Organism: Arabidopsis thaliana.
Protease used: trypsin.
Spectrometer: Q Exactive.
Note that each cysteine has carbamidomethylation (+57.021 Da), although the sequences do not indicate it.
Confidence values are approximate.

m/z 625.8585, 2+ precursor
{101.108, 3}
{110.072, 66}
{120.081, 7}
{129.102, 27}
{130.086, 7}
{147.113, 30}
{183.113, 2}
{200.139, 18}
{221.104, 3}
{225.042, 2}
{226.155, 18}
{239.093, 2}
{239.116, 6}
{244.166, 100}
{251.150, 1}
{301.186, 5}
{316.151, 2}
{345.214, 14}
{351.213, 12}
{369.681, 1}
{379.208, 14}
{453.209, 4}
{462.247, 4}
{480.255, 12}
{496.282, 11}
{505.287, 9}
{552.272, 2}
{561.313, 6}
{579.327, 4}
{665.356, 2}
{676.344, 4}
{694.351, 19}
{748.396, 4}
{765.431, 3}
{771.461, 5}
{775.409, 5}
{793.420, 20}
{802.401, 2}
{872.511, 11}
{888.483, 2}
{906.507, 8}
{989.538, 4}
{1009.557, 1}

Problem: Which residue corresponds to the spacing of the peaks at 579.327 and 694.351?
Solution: For a gap of 115.024, the match is aspartate (D), with residue mass 115.027.

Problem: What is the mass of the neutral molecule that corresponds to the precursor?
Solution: That works out to 1249.702 Da: (m/z − 1.00728) × 2.

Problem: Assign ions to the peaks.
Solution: {"147.11": "y1 +K", "244.17": "y2 +P", "345.21": "y3 +T", "771.46": "y7", "872.51": "y8 +T", "1009.56": "y9 +H", "505.29": "y9++", "379.21": "b4", "480.26": "b5 +T", "579.33": "b6 +V", "694.35": "b7 +D", "793.42": "b8 +V", "906.51": "b9 +L", "129.10": "y1-H2O", "130.09": "y1-NH3", "226.16": "y2-H2O", "496.28": "y9-H2O++", "462.25": "b5-H2O", "561.31": "b6-H2O", "676.34": "b7-H2O", "775.41": "b8-H2O", "989.54": "b10-H2O", "351.21": "a4", "221.10": "internal HT-H2O", "239.12": "internal HT", "251.15": "internal IH", "316.15": "internal TVD", "453.21": "internal HTVD", "101.11": "immonium K", "110.07": "immonium H"}

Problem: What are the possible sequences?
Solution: AGIHTVDVLTPK, 99%

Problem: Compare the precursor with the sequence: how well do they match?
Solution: Theory gives m/z 625.8588; the error is then -0.5 ppm.